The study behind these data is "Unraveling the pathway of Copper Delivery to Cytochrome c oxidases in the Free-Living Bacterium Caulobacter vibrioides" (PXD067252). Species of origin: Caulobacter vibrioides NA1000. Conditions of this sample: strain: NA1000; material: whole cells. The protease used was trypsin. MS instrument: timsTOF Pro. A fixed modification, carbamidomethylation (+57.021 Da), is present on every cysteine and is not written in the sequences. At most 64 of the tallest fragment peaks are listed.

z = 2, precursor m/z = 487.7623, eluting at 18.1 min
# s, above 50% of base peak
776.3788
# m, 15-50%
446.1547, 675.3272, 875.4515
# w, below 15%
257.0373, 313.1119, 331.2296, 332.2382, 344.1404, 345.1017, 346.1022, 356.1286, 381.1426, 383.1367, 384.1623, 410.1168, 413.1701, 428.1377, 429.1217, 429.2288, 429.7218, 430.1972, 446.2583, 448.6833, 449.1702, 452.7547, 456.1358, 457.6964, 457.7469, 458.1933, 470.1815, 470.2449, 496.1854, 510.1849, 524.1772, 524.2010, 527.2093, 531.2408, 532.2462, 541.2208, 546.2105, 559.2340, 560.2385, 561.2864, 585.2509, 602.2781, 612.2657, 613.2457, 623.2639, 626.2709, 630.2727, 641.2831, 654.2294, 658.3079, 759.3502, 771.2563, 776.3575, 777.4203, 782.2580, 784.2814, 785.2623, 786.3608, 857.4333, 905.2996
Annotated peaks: 331.2296 (y3) | 446.2583 (y4) | 561.2864 (y5) | 675.3272 (y6) | 776.3788 (y7) | 875.4515 (y8) | 429.2288 (y4-NH3) | 658.3079 (y6-NH3) | 759.3502 (y7-NH3) | 857.4333 (y8-H2O) | 429.7218 (y8-NH3²⁺) | 626.2709 (b6-H2O) | 345.1017 (int NDD)
Plausible peptides:
1. VVTNDDLAK - near certain
Elemental formula: C41H71N11O16; Monoisotopic mass: 973.5080 Da; Precursor mass error: +2.1 ppm; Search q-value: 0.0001; Neutral mass: 973.510 Da; Residues whose order the peaks leave open: L7-K9